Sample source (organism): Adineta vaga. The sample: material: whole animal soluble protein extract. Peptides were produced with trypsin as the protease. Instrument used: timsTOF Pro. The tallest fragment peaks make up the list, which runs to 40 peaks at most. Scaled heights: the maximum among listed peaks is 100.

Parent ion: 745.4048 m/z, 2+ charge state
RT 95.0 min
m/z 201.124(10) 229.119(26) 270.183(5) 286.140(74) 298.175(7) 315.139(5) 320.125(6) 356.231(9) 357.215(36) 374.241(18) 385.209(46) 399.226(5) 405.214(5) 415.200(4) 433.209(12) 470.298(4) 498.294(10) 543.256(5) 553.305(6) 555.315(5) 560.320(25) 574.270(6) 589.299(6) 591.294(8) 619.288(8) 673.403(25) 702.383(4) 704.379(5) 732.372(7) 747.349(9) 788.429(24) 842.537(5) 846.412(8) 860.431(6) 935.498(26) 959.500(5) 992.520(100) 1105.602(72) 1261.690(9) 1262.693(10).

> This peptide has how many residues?
The peptide is 13 residues long.

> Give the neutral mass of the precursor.
With 1.00728 as the proton mass, (m/z − 1.00728) × 2 = 1488.795 Da.

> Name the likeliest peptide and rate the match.
- DLGVIGFDLWQVK [0.99]

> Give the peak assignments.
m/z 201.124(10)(a2) 229.119(26)(b2) 270.183(5)(LGV internal) 286.140(74)(b3) 298.175(7)(unassigned) 315.139(5)(unassigned) 320.125(6)(GFD internal) 356.231(9)(y3-H2O) 357.215(36)(y3-NH3) 374.241(18)(y3) 385.209(46)(b4) 399.226(5)(unassigned) 405.214(5)(unassigned) 415.200(4)(DLW internal) 433.209(12)(IGFD internal) 470.298(4)(a5) 498.294(10)(b5) 543.256(5)(DLWQ internal) 553.305(6)(y9^2) 555.315(5)(b6) 560.320(25)(y4) 574.270(6)(unassigned) 589.299(6)(unassigned) 591.294(8)(unassigned) 619.288(8)(unassigned) 673.403(25)(y5) 702.383(4)(b7) 704.379(5)(unassigned) 732.372(7)(unassigned) 747.349(9)(unassigned) 788.429(24)(y6) 842.537(5)(unassigned) 846.412(8)(unassigned) 860.431(6)(unassigned) 935.498(26)(y7) 959.500(5)(unassigned) 992.520(100)(y8) 1105.602(72)(y9) 1261.690(9)(y11) 1262.693(10)(y11 iso1).

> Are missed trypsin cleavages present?
It has none.

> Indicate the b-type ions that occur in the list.
b2, b3, b4, b5, b6 and b7.